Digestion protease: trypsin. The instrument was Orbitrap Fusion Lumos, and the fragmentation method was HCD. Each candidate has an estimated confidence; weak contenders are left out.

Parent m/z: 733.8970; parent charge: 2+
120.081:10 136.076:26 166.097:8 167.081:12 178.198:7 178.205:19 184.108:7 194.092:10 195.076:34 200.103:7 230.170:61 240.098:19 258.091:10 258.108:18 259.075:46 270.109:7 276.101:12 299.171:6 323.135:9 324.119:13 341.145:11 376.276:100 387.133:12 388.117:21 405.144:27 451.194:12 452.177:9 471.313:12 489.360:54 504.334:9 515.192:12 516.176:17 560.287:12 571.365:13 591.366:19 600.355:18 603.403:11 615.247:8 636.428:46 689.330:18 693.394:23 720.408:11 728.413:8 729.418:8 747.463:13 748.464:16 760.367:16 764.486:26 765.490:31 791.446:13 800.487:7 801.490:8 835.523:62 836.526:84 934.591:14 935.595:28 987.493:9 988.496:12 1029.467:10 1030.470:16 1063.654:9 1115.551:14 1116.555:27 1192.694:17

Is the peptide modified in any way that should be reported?
Yes. Modification entry: oxidation on M2 and a TMT 6/10/11-plex tag on K10.

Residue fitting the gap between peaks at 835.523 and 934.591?
Gap 99.068: valine (V), residue mass 99.068.

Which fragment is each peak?
F immonium (120.081), whole tag (230.170), b2-H2O (258.091), b2-NH3 (259.075), b2 (276.101), QVA internal (299.171), b3-CH4SO (341.145), y1 (376.276), b3-H2O (387.133), b3-NH3 (388.117), b3 (405.144), y2 (489.360), b4-H2O (515.192), b4-NH3 (516.176), b5-NH3 (615.247), y3 (636.428), y4-NH3 (747.463), y4 (764.486), y5 (835.523), y6 (934.591)

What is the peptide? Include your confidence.
QM(ox)EQVAQFLK(tmt)
Estimated confidence: very strong, 99%

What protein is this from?
Transgelin (Tagln, P37804), residues 90 to 99.

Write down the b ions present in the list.
b2 and b3.

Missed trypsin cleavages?
Count: 0.